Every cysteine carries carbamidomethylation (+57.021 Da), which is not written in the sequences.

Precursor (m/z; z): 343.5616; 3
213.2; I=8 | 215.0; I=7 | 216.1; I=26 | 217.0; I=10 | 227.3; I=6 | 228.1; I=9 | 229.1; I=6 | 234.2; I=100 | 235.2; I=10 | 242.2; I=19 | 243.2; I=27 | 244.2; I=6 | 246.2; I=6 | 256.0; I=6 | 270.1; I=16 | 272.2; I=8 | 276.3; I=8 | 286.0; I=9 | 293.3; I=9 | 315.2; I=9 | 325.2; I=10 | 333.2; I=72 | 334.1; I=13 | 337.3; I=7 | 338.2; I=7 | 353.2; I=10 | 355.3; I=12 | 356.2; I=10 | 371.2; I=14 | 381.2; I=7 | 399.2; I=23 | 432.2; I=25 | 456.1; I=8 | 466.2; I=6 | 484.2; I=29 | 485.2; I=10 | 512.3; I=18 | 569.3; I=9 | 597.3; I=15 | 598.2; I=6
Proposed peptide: LKIEIVVSK (very high)
PTMs: none; Backbone bonds with an ion: 5 of 8; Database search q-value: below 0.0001; Species: Bacillus subtilis; Neutral mass: 1027.663 Da
Peak annotations:
216.1 → y2-H2O
234.2 → y2
242.2 → b2
315.2 → y3-H2O
333.2 → y3
337.3 → b3-H2O
355.3 → b3
432.2 → y4
597.3 → b5
598.2 → b5 13C

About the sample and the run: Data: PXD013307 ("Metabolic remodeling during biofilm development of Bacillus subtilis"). The analysed material came from Bacillus subtilis subsp. subtilis NCIB 3610 = ATCC 6051 = DSM 10. Experimental condition: strain: NCIB 3610; material: pellicle biofilm cells; time: 28 h. Peptides were produced with trypsin as the protease. Fragmentation method: HCD. Fragments were measured at unit resolution, so match them within 0.5 m/z.